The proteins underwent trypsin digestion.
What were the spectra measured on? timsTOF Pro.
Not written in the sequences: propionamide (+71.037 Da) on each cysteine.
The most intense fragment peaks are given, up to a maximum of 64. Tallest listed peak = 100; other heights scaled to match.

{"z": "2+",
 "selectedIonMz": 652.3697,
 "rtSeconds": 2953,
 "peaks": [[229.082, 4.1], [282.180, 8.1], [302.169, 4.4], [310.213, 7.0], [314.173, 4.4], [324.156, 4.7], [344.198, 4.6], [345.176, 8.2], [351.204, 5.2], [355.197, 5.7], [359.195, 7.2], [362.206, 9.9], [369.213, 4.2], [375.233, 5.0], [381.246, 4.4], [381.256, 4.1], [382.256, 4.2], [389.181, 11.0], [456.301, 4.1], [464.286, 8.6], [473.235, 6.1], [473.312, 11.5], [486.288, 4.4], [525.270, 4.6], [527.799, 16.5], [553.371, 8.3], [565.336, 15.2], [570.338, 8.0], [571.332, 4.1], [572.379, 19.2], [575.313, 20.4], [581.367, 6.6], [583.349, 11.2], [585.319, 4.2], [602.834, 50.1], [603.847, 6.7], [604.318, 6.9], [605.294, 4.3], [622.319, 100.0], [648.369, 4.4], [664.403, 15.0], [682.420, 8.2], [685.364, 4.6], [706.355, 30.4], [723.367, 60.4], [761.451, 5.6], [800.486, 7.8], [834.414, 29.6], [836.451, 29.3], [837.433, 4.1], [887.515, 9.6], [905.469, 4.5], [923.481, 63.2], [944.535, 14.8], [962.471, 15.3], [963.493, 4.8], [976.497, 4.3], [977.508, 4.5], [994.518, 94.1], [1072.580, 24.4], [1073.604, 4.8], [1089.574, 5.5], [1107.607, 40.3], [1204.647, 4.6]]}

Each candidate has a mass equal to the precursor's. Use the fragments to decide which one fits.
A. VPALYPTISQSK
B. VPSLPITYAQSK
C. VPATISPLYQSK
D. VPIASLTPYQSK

VPIASLTPYQSK (D).

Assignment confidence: 0.99
Matched peaks: 282.180 PIA internal, 302.169 SLT internal, 310.213 b3+, 344.198 y3-H2O+, 345.176 y3-NH3+, 362.206 y3+, 369.213 PIAS internal, 381.246 b4+, 389.181 PYQ internal, 525.270 y4+, 553.371 a6+, 581.367 b6+, 583.349 PIASLT internal, 602.834 y11++, 604.318 y5-H2O+, 605.294 y5-NH3+, 622.319 y5+, 664.403 b7-H2O+, 682.420 b7+, 723.367 y6+, 761.451 b8-H2O+, 836.451 y7+, 905.469 y8-H2O+, 923.481 y8+, 976.497 y9-H2O+, 977.508 y9-NH3+, 994.518 y9+, 1107.607 y10+, 1204.647 y11+